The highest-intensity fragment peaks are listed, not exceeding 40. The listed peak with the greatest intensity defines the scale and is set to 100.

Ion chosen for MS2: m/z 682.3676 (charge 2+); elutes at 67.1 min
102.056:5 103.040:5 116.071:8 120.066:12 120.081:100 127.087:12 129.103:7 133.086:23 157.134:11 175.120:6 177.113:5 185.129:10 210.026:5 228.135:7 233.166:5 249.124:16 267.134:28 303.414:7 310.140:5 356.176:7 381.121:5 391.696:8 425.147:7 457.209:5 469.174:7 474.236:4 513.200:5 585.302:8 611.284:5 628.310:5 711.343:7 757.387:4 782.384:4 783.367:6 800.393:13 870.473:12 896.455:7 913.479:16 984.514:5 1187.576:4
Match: LAPPDFK(carb)TALFT
Conf.: very likely
Monoisotopic mass: 1362.7184 Da
Precursor mass error: +1.7 ppm
Taxon: Candidatus Nitrospira
Fragment assignments: imm. F (120.08), y2 (267.13), y2-H2O (249.12), b8 (913.48), y7 (870.47), y1 (120.07), a2 (157.13), b2 (185.13), b8-NH3 (896.46), b9 (984.51), int(PPDF) (457.21), y1-H2O (102.06), int(PPDFK(carb)) (628.31), int(PPD) (310.14)

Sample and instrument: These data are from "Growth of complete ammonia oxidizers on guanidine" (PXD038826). In terms of species, the sample is from Candidatus Nitrospira inopinata. Proteomics of the comammox bacterium Nitrospira inopinata grown on guanidine or ammonium as sole substrate. The design compares protein expression between the two substrate treatments, with replicate cultures. Digestion was done with trypsin. Instrument: Q Exactive HF (fragmentation by HCD).